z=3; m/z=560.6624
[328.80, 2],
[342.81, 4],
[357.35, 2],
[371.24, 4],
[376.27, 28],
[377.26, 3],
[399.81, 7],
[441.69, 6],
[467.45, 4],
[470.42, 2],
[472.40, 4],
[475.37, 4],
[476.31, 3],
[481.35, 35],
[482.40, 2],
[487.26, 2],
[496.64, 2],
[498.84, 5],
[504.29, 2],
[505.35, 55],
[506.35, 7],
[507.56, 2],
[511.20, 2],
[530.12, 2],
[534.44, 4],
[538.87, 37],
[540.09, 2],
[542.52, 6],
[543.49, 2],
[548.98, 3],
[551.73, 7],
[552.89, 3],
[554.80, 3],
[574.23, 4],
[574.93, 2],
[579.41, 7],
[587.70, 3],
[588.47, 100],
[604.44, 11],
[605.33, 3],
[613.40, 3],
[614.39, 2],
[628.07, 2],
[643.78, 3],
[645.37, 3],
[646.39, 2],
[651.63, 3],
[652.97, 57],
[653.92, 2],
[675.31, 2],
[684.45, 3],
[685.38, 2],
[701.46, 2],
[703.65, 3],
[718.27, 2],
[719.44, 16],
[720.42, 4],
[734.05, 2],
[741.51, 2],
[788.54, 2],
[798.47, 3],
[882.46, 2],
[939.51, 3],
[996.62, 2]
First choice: K[TMT6plex]ALAAGGYDVEK[TMT6plex], 70% / [TMT6plex]-KALAAGGYDVEK[TMT6plex], 25%
Localization is not certain.
Fragment assignments, taking the likeliest candidate: 371.24 b(6)++, 376.27 y(1), 377.26 y(1) M+1, 399.81 b(7)++, 470.42 y(6)++, 481.35 b(8)++, 498.84 y(7)++, 505.35 y(2), 506.35 y(2) M+1, 534.44 y(8)++, 538.87 b(9)++, 542.52 b(3), 543.49 b(3) M+1, 588.47 b(10)++, 604.44 y(3), 605.33 y(3) M+1, 613.40 b(4), 652.97 b(11)++, 684.45 b(5), 685.38 b(5) M+1, 701.46 y(4)-H2O, 719.44 y(4), 720.42 y(4) M+1, 741.51 b(6), 798.47 b(7), 882.46 y(5), 939.51 y(6), 996.62 y(7)

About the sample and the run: Taxonomy: Homo sapiens. Live SH-SY5Y cells treated with probe (5 µM) ± competitor (25 µM) 30 min; lysis, CuAAC click to biotin-azide, MeOH/CHCl3 precipitation, reduction/alkylation, streptavidin enrichment, on-bead trypsin digestion, TMT labelling, fractionation; Orbitrap Fusion Lumos. The sample: strain: SH-SY5Y; material: cell lysate; extract: streptavidin enrichment of probe-labelled proteins. The protease here was trypsin. Instrument: Orbitrap Fusion Lumos; fragmentation: CID. Fragment m/z values are accurate only to about 0.5.